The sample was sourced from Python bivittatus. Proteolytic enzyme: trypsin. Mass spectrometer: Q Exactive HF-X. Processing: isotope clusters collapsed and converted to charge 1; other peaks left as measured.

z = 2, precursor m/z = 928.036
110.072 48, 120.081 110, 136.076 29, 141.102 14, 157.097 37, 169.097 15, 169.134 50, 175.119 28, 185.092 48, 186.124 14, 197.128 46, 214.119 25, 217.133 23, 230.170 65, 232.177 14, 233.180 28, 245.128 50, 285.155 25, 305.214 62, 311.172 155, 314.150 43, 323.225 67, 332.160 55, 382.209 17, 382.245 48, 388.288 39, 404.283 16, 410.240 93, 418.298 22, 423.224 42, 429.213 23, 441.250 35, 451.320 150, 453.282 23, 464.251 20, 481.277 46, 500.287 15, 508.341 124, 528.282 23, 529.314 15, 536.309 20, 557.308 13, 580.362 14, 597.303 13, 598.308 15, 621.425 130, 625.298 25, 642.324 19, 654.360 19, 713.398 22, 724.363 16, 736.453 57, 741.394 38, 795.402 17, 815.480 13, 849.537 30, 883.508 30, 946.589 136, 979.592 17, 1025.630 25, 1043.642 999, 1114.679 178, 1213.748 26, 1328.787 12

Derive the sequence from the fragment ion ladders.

Precursor m/z 928.036, charge 2+, neutral mass 1854.057 Da.

y series, C-terminal residue first, counted from water plus a proton (19.018):
y1 451.320: +432.302 = K(+304.21)
y2 508.341: +57.021 = G
y3 621.425: +113.084 = L/I
y4 736.453: +115.028 = D
y5 849.537: +113.084 = L/I
y6 946.589: +97.052 = P
y7 1043.642: +97.053 = P
y8 1114.679: +71.037 = A
y9 1213.748: +99.069 = V
From the end of the y ladder to the whole peptide (MH+): 641.32 = unidentified residues

b ions: N-terminus first, starting mass one proton (1.007):
b2 185.092: +184.085 = a gap consistent with P + S
b3 332.160: +147.068 = F
b4 429.213: +97.053 = P
b5 528.282: +99.069 = V
b6 642.324: +114.042 = N
b7 741.394: +99.070 = V

Together the steps give [184.085]FPVNVAPPLDLGK(tmtpro), with each open stretch written as its mass. L = Leu or Ile.

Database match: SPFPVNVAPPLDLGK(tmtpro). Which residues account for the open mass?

SP weighs 184.085, for the gap of 184.085.
Calculated mass 1854.058 Da; observed 1854.057 Da.

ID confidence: 99%
Peak identities:
- y7+, 1043.64
- y8+, 1114.68
- int PVN, 311.17
- y1+, 451.32
- y6+, 946.59
- y3+, 621.43
- y2+, 508.34
- immonium F, 120.08
- int PVNV, 410.24
- whole tag, 305.21
- y4+, 736.45
- b3+, 332.16
- int PV-CO, 169.13
- int PF, 245.13
- b2+, 185.09
- int PV, 197.13
- int PVNVA, 481.28
- b3-H2O+, 314.15
- int PPLD, 423.22
- b7+, 741.39
- a2+, 157.10
- int PFPV, 441.25
- y5+, 849.54
- y9+, 1213.75
- b6-NH3+, 625.30
- int VN, 214.12
- y7-H2O+, 1025.63
- int NVA, 285.16
- b5+, 528.28
- b4+, 429.21
- int PF-CO, 217.13
- a7+, 713.40
- int PPLDL, 536.31
- b6+, 642.32
- int PFPVNV, 654.36
- int NVAP, 382.21
- b8-NH3+, 795.40
- b7-NH3+, 724.36
- int AP, 169.10
- a5+, 500.29
- int VN-CO, 186.12
- int AP-CO, 141.10